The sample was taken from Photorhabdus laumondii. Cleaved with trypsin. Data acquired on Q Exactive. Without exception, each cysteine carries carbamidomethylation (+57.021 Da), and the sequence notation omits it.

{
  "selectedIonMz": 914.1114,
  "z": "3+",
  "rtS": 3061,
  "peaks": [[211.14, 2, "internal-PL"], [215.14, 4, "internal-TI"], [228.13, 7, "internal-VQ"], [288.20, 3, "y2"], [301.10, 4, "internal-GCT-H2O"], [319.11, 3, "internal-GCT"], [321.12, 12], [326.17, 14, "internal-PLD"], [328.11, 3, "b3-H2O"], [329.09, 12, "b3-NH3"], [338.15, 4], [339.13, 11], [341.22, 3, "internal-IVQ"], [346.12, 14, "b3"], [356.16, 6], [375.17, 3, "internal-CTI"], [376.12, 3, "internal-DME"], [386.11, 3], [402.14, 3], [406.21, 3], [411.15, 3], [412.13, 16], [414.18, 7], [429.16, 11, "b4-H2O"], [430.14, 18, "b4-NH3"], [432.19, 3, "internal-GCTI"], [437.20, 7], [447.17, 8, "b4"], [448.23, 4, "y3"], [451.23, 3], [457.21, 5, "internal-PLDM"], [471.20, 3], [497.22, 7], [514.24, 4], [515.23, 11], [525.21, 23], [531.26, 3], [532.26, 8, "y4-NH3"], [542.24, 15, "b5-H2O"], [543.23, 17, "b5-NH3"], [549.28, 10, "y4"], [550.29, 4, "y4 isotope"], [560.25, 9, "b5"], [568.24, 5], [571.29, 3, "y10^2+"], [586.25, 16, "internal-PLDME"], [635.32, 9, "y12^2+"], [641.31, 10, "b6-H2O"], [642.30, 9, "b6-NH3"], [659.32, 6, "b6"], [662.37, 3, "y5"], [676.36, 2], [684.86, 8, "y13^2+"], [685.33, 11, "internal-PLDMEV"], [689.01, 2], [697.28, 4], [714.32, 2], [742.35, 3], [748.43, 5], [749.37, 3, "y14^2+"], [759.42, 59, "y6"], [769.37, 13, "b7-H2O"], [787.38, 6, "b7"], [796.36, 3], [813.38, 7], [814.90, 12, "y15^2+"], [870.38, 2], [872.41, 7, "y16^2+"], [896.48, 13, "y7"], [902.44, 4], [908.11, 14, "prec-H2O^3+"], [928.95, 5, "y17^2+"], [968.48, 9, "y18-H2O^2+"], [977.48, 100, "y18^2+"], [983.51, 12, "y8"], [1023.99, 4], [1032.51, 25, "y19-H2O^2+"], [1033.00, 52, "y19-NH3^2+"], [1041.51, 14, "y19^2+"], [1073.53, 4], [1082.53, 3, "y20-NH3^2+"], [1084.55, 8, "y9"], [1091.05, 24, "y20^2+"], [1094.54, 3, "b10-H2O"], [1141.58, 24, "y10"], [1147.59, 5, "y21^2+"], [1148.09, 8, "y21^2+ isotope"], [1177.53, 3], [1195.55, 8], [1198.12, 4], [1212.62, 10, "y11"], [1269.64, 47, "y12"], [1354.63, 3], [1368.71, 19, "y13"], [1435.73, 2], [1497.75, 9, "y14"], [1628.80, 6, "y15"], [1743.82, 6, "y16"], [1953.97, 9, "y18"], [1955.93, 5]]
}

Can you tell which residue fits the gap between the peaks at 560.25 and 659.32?
Observed difference: 99.07. Matching residue: valine (V). Residue mass: 99.07.

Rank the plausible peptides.
QGCTIVQPLDMEVGAGTSHPITCLR
Probability correct: 99%
Not ruled out: none found

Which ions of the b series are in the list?
b3, b4, b5, b6 and b7.

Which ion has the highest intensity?
It is y18^2+ at m/z 977.48: the last 18 residues (PLDMEVGAGTSHPITCLR), charge 2+.

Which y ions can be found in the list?
y2, y3, y4, y5, y6, y7, y8, y9, y10, y11, y12, y13, y14, y15, y16, y17, y18, y19, y20 and y21.

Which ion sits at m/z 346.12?
Assignment for m/z 346.12: b3, i.e. the first 3 residues (QGC), charge 1+.